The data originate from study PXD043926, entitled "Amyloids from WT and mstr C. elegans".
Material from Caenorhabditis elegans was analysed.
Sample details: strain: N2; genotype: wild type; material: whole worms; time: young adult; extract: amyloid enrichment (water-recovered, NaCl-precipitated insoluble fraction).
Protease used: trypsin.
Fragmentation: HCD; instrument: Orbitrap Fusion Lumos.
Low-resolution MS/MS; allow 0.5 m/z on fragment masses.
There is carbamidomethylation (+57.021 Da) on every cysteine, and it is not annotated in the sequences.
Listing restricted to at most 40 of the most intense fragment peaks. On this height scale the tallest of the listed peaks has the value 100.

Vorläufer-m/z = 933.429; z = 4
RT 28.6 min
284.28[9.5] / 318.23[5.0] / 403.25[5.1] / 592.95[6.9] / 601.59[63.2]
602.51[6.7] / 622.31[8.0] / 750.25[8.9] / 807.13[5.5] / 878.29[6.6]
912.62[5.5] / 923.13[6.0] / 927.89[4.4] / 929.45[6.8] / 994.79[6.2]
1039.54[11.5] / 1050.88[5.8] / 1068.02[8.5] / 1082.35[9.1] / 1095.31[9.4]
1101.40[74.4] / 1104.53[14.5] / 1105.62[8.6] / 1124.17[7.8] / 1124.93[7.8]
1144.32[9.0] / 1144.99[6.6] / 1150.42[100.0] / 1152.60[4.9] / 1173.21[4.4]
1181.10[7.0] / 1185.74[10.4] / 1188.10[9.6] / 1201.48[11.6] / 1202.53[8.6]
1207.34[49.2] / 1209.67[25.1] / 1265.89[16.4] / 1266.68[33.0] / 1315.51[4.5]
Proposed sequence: IGLFGENEDTTGKAYTGREFDDLPPEQQSEACR
Match confidence: high, 90%
Protein: Calcium-transporting ATPase (sca-1, G5EEK8) | Position in protein: 640-672
Annotated peaks: [(601.59, "y10++"), (1265.89, "b23++"), (1104.53, "y9"), (1201.48, "y10"), (284.28, "b3"), (750.25, "y6"), (1202.53, "y10 M+1"), (1105.62, "y9 M+1"), (1068.02, "y18++"), (622.31, "y5"), (403.25, "a4"), (318.23, "y2-NH3")]